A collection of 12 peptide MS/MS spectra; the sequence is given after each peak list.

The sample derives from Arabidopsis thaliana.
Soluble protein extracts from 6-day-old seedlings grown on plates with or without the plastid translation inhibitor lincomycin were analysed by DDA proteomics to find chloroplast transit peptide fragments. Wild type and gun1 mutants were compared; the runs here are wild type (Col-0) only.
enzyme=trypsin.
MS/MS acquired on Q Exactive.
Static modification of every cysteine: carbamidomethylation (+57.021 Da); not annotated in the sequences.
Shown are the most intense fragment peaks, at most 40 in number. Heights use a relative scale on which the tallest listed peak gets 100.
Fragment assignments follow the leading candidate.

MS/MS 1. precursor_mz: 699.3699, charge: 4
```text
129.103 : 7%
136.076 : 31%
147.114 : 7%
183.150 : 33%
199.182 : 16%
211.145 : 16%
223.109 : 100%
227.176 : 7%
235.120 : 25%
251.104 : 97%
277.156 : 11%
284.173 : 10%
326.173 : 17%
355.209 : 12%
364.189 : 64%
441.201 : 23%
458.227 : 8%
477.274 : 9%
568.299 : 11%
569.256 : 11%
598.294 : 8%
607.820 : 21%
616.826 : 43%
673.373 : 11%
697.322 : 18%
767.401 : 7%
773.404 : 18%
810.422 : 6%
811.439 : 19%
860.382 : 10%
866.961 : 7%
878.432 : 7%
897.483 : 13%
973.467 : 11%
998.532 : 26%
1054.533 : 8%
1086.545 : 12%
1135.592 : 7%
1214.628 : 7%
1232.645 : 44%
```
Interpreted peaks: 147.11: y1 +K, 284.17: y2 +H, 355.21: y3 +A, 598.29: y5 +QD, 897.48: y8 +SLV, 998.53: y9 +T, 1135.59: y10 +H, 568.30: y10 2+, 1232.65: y11 +P, 616.83: y11 2+, 673.37: y12 2+ +L, 811.44: y14 2+ +YL, 1054.53: y18 2+, 773.40: y20 3+ +PL, 251.10: b2 +SY, 364.19: b3 +I, 477.27: b4 +L, 129.10: y1-H2O, 1214.63: y11-H2O, 607.82: y11-H2O 2+, 866.96: y15-NH3 2+, 223.11: a2, 183.15: internal-LP-CO, 199.18: internal-IL-CO, 211.15: internal-LP, 227.18: internal-IL, 235.12: internal-PH, 277.16: internal-YI, 326.17: internal-PLD, 441.20: internal-PLDD, 569.26: internal-PLDDQ, 697.32: internal-PLDDQQ, 136.08: Imm-Y
Top hit: SYILPLDDQQYLLPHTSLVQDAHK
ID confidence: very high, 99%
Calculated mass: 2793.4337 Da
Matched intensity: 93%
Backbone bonds with an ion: 14 of 23
Precursor neutral mass: 2793.450 Da

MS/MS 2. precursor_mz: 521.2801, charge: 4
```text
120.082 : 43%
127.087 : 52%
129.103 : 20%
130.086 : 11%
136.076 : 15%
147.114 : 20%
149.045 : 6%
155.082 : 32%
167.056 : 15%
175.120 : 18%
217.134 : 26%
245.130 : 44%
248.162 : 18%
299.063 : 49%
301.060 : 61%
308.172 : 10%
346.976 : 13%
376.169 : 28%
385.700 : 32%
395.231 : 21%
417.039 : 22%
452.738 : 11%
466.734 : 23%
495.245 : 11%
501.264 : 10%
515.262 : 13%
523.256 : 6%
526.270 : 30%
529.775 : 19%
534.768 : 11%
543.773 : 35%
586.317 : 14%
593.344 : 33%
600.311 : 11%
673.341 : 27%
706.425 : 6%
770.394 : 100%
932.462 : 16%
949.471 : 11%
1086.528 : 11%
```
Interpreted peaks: 147.11: y1 +K, 248.16: y2 +T, 395.23: y3 +F, 526.27: y4 +M, 673.34: y5 +F, 770.39: y6 +P, 385.70: y6 2+, 155.08: b2 +GP, 949.47: b10, 1086.53: b11 +H, 543.77: b11 2+, 600.31: b12 2+ +L, 129.10: y1-H2O, 130.09: y1-NH3, 534.77: b11-H2O 2+, 127.09: a2, 217.13: internal-PF-CO, 245.13: internal-PF, 308.17: internal-HLG, 376.17: internal-PFM, 120.08: Imm-F
Top hit: GPSSEALHLGHLIPFMFTK
ID confidence: very high, 99%
Calculated mass: 2081.0768 Da
Matched intensity: 62%
Backbone bonds with an ion: 10 of 18
Precursor neutral mass: 2081.091 Da

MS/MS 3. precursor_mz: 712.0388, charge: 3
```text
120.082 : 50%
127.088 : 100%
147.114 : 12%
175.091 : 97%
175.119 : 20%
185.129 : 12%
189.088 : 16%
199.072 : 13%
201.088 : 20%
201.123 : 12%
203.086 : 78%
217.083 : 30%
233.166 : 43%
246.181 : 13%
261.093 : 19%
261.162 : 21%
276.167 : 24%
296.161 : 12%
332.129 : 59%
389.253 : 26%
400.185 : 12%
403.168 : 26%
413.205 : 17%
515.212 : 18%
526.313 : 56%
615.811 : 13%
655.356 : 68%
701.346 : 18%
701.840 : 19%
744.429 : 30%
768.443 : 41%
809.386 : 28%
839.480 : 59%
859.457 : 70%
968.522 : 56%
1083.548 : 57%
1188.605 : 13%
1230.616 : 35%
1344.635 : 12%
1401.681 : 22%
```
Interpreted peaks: 147.11: y1 +K, 246.18: y2 +V, 744.43: y7, 859.46: y8 +D, 1188.61: y11 +DTI, 261.16: b2 +FL, 233.17: a2, 120.08: Imm-F
Top hit: FLSPSEVSVDTIDGENVVVK
ID confidence: high, 90%
Calculated mass: 2133.0841 Da
Matched intensity: 19%
Backbone bonds with an ion: 6 of 19
Precursor neutral mass: 2133.095 Da

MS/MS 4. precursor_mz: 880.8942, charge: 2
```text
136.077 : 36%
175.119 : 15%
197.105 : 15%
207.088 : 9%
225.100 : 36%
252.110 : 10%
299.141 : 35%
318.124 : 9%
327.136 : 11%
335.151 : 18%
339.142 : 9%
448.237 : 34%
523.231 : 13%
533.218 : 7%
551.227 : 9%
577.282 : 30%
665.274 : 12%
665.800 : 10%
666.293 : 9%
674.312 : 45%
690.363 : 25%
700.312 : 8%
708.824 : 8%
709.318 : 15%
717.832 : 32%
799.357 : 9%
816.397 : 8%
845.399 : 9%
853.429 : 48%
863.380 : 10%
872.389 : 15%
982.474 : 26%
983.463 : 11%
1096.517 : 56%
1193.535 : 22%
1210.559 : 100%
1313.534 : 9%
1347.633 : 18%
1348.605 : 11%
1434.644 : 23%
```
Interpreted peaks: 175.12: y1 +R, 335.15: y2 +C, 448.24: y3 +I, 577.28: y4 +E, 690.36: y5 +I, 853.43: y6 +Y, 982.47: y7 +E, 1096.52: y8 +N, 1210.56: y9 +N, 1347.63: y10 +H, 674.31: y10 2+, 1434.64: y11 +S, 717.83: y11 2+, 799.36: y12 2+ +Y, 327.14: b2 +YY, 551.23: b4 +SH, 665.27: b5 +N, 1313.53: b10, 318.12: y2-NH3, 1193.54: y9-NH3, 665.80: y10-NH3 2+, 708.82: y11-H2O 2+, 709.32: y11-NH3 2+, 533.22: b4-H2O, 299.14: a2, 523.23: a4, 872.39: p-NH3 2+, 197.11: internal-SH-CO, 207.09: internal-SH-H2O, 225.10: internal-SH, 252.11: internal-HN, 339.14: internal-SHN, 136.08: Imm-Y
Top hit: YYSHNNEYIEICR
ID confidence: very high, 99%
Calculated mass: 1759.7624 Da
Matched intensity: 92%
Backbone bonds with an ion: 12 of 12
Precursor neutral mass: 1759.774 Da

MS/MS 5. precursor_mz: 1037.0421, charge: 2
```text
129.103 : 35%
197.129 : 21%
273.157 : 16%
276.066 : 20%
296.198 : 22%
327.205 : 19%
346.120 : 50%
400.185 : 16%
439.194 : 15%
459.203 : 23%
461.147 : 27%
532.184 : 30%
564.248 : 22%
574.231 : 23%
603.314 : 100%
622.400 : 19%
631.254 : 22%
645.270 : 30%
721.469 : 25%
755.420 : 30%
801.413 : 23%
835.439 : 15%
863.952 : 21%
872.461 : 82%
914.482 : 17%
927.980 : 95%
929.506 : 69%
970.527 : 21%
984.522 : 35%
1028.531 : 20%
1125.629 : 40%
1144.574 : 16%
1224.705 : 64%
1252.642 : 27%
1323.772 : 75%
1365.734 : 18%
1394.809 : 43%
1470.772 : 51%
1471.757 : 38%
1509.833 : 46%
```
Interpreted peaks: 564.25: y5, 1144.57: y11, 1470.77: y14 +PTK, 603.31: b7, 801.41: b9 +PT, 929.51: b10 +K, 1125.63: b12 +PV, 1224.71: b13 +V, 1323.77: b14 +V, 1394.81: b15 +A, 1509.83: b16 +D, 755.42: b16 2+, 835.44: b17 2+ +C, 863.95: b18 2+ +G, 927.98: b19 2+ +Q, 984.52: b20 2+ +L, 400.19: b5-H2O, 129.10: a2, 1028.53: p-NH3 2+, 197.13: internal-PV, 273.16: internal-SGK, 276.07: internal-DC, 296.20: internal-PVV, 327.21: internal-KPT, 346.12: internal-CGQ, 459.20: internal-CGQL, 461.15: internal-DCGQ, 622.40: internal-PTKPVV
Top hit: VGSSSGKPTKPVVVADCGQLS
ID confidence: very high, 99%
Calculated mass: 2072.0572 Da
Matched intensity: 75%
Backbone bonds with an ion: 12 of 20
Precursor neutral mass: 2072.070 Da

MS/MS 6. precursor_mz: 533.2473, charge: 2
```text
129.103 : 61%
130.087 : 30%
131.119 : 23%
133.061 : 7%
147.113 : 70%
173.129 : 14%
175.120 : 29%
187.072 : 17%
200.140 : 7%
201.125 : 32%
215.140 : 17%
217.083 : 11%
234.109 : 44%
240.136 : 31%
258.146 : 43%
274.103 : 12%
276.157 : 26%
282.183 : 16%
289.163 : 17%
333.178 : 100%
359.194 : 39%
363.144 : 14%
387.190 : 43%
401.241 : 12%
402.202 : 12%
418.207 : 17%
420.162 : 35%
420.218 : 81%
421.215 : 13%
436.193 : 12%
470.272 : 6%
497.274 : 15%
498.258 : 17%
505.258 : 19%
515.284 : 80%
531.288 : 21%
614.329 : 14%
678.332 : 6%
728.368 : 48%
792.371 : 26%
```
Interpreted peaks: 175.12: y1 +R, 289.16: y3 +GG, 418.21: y4 +E, 531.29: y5 +L, 678.33: y6 +M(ox), 792.37: y7 +N, 614.33: y6-CH4SO, 728.37: y7-CH4SO
Top hit: LCNM(ox)LEGGR
ID confidence: high, 90%
Calculated mass: 1064.4743 Da
Matched intensity: 16%
Backbone bonds with an ion: 6 of 8
Precursor neutral mass: 1064.480 Da

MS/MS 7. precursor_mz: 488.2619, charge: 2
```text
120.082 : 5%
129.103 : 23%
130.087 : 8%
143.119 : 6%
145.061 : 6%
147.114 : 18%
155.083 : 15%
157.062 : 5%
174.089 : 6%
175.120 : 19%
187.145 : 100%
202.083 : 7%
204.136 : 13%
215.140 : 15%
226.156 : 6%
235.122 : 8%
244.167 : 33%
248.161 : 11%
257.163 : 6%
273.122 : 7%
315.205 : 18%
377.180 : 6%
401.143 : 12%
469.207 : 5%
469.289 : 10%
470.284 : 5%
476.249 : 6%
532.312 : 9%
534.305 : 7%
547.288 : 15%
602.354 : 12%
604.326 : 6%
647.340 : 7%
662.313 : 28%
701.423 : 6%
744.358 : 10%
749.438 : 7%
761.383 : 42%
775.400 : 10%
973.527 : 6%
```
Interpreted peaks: 147.11: y1 +K, 248.16: y2 +T, 532.31: y5 +NGI, 647.34: y6 +D, 761.38: y7 +N, 215.14: b2 +TL, 129.10: y1-H2O, 130.09: y1-NH3, 744.36: y7-NH3, 187.15: a2, 401.14: internal-NDNG
Top hit: TLNDNGITK
ID confidence: very high, 99%
Calculated mass: 974.5033 Da
Matched intensity: 47%
Backbone bonds with an ion: 5 of 8
Precursor neutral mass: 974.509 Da

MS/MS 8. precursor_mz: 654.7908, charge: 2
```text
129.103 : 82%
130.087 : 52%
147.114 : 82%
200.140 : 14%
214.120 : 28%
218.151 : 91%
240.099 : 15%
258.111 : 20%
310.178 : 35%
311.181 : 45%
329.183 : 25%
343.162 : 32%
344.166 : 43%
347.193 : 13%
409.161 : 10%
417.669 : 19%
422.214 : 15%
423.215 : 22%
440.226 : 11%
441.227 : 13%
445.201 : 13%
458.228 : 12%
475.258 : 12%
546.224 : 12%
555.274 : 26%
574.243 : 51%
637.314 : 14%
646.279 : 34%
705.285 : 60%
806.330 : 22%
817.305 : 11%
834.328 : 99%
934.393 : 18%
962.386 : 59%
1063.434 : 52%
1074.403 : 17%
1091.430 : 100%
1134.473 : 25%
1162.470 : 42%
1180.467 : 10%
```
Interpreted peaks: 147.11: y1 +K, 218.15: y2 +A, 347.19: y3 +E, 475.26: y4 +Q, 445.20: b3 +RCQ, 574.24: b4 +E, 705.29: b5 +M, 834.33: b6 +E, 417.67: b6 2+, 962.39: b7 +Q, 1091.43: b8 +E, 546.22: b8 2+, 1162.47: b9 +A, 129.10: y1-H2O, 130.09: y1-NH3, 200.14: y2-H2O, 329.18: y3-H2O, 458.23: y4-NH3, 1134.47: y9-H2O, 817.31: b6-NH3, 1074.40: b8-NH3, 806.33: a6, 934.39: a7, 1063.43: a8, 646.28: p-NH3 2+, 240.10: internal-QE-H2O, 258.11: internal-QE
Top hit: RCQEMEQEAK
ID confidence: very high, 99%
Calculated mass: 1307.5598 Da
Matched intensity: 77%
Backbone bonds with an ion: 7 of 9
Precursor neutral mass: 1307.567 Da

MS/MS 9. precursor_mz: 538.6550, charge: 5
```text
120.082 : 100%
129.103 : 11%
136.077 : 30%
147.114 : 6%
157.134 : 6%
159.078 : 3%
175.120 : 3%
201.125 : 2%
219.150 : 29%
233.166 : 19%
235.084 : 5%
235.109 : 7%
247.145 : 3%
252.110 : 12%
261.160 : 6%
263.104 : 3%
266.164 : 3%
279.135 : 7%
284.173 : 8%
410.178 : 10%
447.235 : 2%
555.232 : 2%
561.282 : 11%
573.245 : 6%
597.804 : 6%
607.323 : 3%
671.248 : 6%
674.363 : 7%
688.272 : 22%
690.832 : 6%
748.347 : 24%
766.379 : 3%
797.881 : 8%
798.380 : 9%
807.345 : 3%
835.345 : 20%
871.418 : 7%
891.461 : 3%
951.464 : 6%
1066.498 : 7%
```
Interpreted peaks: 147.11: y1 +K, 284.17: y2 +H, 447.24: y3 +Y, 561.28: y4 +N, 674.36: y5 +I, 951.46: y7 +NY, 1066.50: y8 +D, 597.80: y9 2+ +K, 690.83: y11 2+ +AD, 748.35: y12 2+ +D, 797.88: y13 2+ +V, 871.42: y14 2+ +F, 252.11: b2 +NH, 410.18: b4 +GT, 573.25: b5 +Y, 688.27: b6 +D, 835.35: b7 +F, 129.10: y1-H2O, 266.16: y2-H2O, 235.08: b2-NH3, 555.23: b5-H2O, 671.25: b6-NH3, 807.35: a7, 159.08: internal-GT, 219.15: internal-FV-CO, 233.17: internal-FI-CO, 235.11: internal-DF-CO, 247.15: internal-FV, 261.16: internal-FI, 263.10: internal-DF, 120.08: Imm-F, 136.08: Imm-Y, 798.38: y13 2+ isotope
Top hit: NHGTYDFIFVDADKDNYINYHK
ID confidence: very high, 99%
Calculated mass: 2688.2245 Da
Matched intensity: 94%
Backbone bonds with an ion: 17 of 21
Precursor neutral mass: 2688.239 Da

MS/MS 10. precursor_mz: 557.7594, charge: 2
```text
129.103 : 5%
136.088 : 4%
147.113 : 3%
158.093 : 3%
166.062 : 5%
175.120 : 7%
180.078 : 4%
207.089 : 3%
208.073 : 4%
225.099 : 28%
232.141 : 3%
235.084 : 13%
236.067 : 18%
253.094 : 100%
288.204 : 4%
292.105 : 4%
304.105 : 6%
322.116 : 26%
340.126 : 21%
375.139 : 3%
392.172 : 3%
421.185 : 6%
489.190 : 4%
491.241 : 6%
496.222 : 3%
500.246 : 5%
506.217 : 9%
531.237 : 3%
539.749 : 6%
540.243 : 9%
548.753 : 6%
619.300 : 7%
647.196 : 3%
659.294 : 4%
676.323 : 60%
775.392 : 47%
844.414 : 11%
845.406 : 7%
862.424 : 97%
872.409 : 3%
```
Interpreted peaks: 175.12: y1 +R, 232.14: y2 +G, 392.17: y3 +C, 506.22: y4 +N, 619.30: y5 +L, 676.32: y6 +G, 775.39: y7 +V, 862.42: y8 +S, 500.25: y9 2+ +H, 253.09: b2 +DH, 340.13: b3 +S, 496.22: b5 +VG, 158.09: y1-NH3, 489.19: y4-NH3, 659.29: y6-NH3, 844.41: y8-H2O, 491.24: y9-H2O 2+, 235.08: b2-H2O, 322.12: b3-H2O, 421.19: b4-H2O, 225.10: a2, 548.75: p-H2O 2+
Top hit: DHSVGLNCGR
ID confidence: very high, 99%
Calculated mass: 1113.4985 Da
Matched intensity: 83%
Backbone bonds with an ion: 9 of 9
Precursor neutral mass: 1113.504 Da

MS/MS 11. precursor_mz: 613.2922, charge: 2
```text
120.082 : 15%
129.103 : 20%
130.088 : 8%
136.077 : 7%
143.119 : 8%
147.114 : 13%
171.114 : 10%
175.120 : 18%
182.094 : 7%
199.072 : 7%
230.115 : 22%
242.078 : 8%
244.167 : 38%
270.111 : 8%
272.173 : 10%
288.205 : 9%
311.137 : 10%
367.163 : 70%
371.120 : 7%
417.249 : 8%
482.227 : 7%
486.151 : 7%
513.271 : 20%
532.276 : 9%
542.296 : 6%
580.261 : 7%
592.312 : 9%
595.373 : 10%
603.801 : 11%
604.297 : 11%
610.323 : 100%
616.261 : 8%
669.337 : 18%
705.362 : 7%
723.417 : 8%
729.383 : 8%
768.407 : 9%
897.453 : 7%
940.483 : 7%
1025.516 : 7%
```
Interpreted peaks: 147.11: y1 +K, 244.17: y2 +P, 513.27: y5 +PGD, 610.32: y6 +P, 616.26: b6, 129.10: y1-H2O, 130.09: y1-NH3, 592.31: y6-H2O, 242.08: b3-H2O, 371.12: b4-H2O, 486.15: b5-NH3, 270.11: internal-PGD, 367.16: internal-PPGD
Top hit: DGSENLPPGDPK
ID confidence: high, 90%
Calculated mass: 1224.5622 Da
Matched intensity: 54%
Backbone bonds with an ion: 4 of 11
Precursor neutral mass: 1224.570 Da

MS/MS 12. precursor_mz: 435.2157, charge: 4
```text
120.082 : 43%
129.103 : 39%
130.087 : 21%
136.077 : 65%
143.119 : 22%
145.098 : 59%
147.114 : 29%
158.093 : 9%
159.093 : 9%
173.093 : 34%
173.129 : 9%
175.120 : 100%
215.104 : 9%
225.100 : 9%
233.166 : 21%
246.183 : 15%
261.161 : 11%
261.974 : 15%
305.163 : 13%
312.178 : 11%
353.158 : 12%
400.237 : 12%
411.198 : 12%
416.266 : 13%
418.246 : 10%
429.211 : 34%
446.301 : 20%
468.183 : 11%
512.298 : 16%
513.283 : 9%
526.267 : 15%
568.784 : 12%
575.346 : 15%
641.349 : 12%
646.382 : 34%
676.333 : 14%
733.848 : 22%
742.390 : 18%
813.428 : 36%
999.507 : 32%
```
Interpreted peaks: 175.12: y1 +R, 312.18: y2 +H, 512.30: y4 +SL, 742.39: y6 +TE, 813.43: y7 +A, 999.51: y8 +W, 568.78: y9 2+ +H, 676.33: y12 2+ +SGA, 733.85: y13 2+ +D, 173.09: b2 +TA, 158.09: y1-NH3, 145.10: a2, 215.10: internal-VD, 353.16: internal-SGAH, 159.09: Imm-W
Top hit: TAVDSGAHWATESLHR
ID confidence: very high, 99%
Calculated mass: 1736.8230 Da
Matched intensity: 43%
Backbone bonds with an ion: 10 of 15
Precursor neutral mass: 1736.834 Da